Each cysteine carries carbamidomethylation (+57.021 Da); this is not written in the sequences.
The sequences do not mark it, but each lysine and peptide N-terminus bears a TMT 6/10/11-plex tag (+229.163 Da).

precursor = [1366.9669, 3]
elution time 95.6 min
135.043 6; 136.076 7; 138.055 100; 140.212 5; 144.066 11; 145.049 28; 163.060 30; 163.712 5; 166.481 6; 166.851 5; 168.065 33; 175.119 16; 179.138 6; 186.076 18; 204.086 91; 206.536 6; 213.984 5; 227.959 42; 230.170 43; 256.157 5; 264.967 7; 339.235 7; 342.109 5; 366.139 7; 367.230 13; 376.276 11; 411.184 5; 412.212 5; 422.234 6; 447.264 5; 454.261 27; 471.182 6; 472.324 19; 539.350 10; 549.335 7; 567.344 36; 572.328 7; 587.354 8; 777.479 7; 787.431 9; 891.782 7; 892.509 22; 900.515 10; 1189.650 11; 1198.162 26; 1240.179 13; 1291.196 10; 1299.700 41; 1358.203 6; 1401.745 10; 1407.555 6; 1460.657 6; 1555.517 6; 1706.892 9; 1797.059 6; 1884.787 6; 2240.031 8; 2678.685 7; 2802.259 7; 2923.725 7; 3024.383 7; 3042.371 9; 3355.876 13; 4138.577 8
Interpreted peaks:
y1 +R: 175.119
y4 +ALL: 472.324
y5 +D: 587.354
y7 +AE: 787.431
y8 +L: 900.515
b1 +H: 367.230
b2 +S: 454.261
b3 +L: 567.344
b5 +PI: 777.479
b6 +D: 892.509
b3-H2O: 549.335
a1: 339.235
a3: 539.350
ox HexNAc fragment: 138.055
ox HexNAc fragment: 144.066
ox HexNAc-2H2O: 168.065
ox HexNAc-H2O: 186.076
ox HexNAc: 204.086
ox HexHexNAc: 366.139
Y0++: 1198.162
Y1++: 1299.700
cleaved tag: 230.170
Peptide: HSLPIDLN[Glycan:HexNAc2Hex8]FTQLAEDALLR as its M+1 isotope, very likely
PTMs: an N-glycan of composition HexNAc2Hex8 on N8
Chemical formula: C169[13C]4H282N29[15N]O82
Monoisotopic mass: 4096.8923 Da
Matched intensity: 60%
Protein: Female sterile (1) M3 (fs(1)M3, Q9W451)
Taxon: Drosophila melanogaster
Observed mass: 4097.879 Da (M+1 peak)

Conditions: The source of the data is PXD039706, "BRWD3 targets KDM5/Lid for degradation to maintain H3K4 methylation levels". The sample under study is from Drosophila melanogaster. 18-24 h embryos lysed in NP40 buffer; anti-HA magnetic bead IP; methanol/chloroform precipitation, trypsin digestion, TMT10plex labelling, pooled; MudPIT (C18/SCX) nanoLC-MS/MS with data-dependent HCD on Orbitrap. The sample: material: embryos; time: 18-24 h after egg laying; extract: anti-HA immunoprecipitation; mixed conditions: BRWD3-HA IP and Oregon-R control IP, 3 replicates each. The protease here was trypsin. Tandem mass spectra were obtained on Orbitrap Fusion by means of HCD fragmentation.